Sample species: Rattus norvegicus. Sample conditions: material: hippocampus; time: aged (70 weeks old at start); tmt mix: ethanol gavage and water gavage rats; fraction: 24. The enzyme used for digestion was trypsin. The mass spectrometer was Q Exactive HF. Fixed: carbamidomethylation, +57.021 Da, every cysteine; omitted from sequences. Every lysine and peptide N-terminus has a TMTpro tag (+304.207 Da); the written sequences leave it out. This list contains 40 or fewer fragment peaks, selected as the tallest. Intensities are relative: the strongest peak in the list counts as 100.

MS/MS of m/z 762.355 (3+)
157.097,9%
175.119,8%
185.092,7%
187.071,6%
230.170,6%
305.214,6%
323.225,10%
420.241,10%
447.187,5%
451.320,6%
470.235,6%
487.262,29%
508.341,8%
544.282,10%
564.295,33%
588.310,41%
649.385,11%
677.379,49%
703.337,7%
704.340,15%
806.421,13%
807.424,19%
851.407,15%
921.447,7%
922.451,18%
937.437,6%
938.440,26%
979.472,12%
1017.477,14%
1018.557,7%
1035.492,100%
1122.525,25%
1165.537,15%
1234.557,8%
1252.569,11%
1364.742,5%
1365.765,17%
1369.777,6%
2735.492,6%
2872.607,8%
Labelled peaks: 175.12 (y1+ +R); 487.26 (y4+ +PSQ); 588.31 (y5+ +T); 703.34 (y6+ +D); 937.44 (y8+ +SF); 420.24 (b1+ +D); 564.30 (b3+ +SG); 677.38 (b4+ +L); 806.42 (b5+ +E); 921.45 (b6+ +D); 1035.49 (b8+ +GG); 470.24 (y4-NH3+); 1017.48 (b8-H2O+); 649.39 (a4+); 157.10 (int. SP-CO); 185.09 (int. SP); 187.07 (int. GE); 447.19 (int. PSFD); 305.21 (cleaved tag)
Shortlist:
#1 DSGLEDGGESPSFDTPSQR (confident)
Elemental formula: C88[13C]7H146N24[15N]2O39
Share of listed intensity explained: 59%
Bonds covered: 11 of 18
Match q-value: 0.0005
Protein: Sodium-driven chloride bicarbonate exchanger (Slc4a10, Q80ZA5)
Precursor neutral mass: 2284.043 Da
Order not fixed by the main ion series: S2-G3, E9-P11, S12-F13, P16-Q18